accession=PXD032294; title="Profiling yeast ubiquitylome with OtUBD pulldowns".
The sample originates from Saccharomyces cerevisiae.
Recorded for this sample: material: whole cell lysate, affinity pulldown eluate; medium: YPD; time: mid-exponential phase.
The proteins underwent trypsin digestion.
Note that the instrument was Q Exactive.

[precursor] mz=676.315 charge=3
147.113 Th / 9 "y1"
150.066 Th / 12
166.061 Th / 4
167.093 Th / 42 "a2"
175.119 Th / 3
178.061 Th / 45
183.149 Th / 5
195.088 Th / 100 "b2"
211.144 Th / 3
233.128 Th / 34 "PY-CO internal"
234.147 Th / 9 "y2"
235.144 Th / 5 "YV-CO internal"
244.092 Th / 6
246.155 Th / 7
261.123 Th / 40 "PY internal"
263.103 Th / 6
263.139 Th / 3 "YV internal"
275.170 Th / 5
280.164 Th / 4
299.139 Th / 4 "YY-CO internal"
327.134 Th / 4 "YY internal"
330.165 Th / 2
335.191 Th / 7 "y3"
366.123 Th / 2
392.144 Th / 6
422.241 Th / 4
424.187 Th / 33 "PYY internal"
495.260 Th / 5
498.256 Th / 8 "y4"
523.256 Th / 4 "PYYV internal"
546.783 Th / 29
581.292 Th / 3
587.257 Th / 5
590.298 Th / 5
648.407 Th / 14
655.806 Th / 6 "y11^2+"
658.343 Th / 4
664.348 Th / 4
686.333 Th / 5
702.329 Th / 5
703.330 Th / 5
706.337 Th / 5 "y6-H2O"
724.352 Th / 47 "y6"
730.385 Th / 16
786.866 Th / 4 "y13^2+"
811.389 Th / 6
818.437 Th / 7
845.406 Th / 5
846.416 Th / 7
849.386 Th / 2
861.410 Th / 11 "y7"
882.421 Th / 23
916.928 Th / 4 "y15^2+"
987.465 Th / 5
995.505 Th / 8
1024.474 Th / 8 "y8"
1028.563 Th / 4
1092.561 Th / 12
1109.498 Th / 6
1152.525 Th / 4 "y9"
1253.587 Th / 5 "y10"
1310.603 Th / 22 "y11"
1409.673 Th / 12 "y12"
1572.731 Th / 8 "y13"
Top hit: GHPYYVGTQYHPEYTSK
Posterior probability: 0.99
Mods: none
Monoisotopic mass: 2025.9221 Da
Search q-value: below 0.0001
Species: Saccharomyces cerevisiae
Precursor neutral mass: 2025.923 Da